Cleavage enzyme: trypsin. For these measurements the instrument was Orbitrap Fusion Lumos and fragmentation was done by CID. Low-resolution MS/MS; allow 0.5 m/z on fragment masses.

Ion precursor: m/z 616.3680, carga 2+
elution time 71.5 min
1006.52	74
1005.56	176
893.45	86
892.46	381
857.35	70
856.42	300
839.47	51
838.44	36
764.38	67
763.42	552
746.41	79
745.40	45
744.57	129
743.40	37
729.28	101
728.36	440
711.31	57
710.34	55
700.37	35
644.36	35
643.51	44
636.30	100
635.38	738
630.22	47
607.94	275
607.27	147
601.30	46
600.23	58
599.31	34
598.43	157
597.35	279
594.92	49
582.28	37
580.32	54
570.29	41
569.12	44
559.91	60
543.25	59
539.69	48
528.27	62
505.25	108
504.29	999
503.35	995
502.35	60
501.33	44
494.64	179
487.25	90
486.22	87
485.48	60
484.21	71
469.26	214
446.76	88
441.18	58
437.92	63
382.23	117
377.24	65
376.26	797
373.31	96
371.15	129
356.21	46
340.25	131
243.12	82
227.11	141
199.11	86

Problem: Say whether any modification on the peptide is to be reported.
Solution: Yes. On the peptide: a TMT 6/10/11-plex tag on K8.

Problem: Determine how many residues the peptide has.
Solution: A total of 8 residues.

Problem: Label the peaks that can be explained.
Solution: y1+ +K[+229.1629] at 376.26, y2+ +Q at 504.29, y3+ +M at 635.38, y4+ +Q at 763.42, y4++ at 382.23, y5+ +E at 892.46, y5++ at 446.76, y6+ +L at 1005.56, y6++ at 503.35, y7++ +I at 559.91, b2+ +LI at 227.11, b3+ +L at 340.25, b4+ +E at 469.26, b5+ +Q at 597.35, b6+ +M at 728.36, b7+ +Q at 856.42, y2-H2O+ at 486.22, y2-NH3+ at 487.25, y4-NH3+ at 746.41, b5-NH3+ at 580.32, b6-H2O+ at 710.34, b6-NH3+ at 711.31, b7-H2O+ at 838.44, b7-NH3+ at 839.47, a2+ at 199.11, a6+ at 700.37, precursor-H2O++ at 607.27, y1+ M+1 at 377.24, y2+ M+1 at 505.25, y3+ M+1 at 636.30, b6+ M+1 at 729.28, y4+ M+1 at 764.38, b7+ M+1 at 857.35, y5+ M+1 at 893.45, y6+ M+1 at 1006.52

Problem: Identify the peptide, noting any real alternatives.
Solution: LILEQMQK[+229.1629] (prob. 99%)

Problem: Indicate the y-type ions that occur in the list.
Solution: y1, y2, y3, y4, y5, y6 and y7.

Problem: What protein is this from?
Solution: Stress-induced-phosphoprotein 1 (STIP1, P31948), residues 506 to 513.

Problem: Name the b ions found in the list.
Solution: b2, b3, b4, b5, b6 and b7.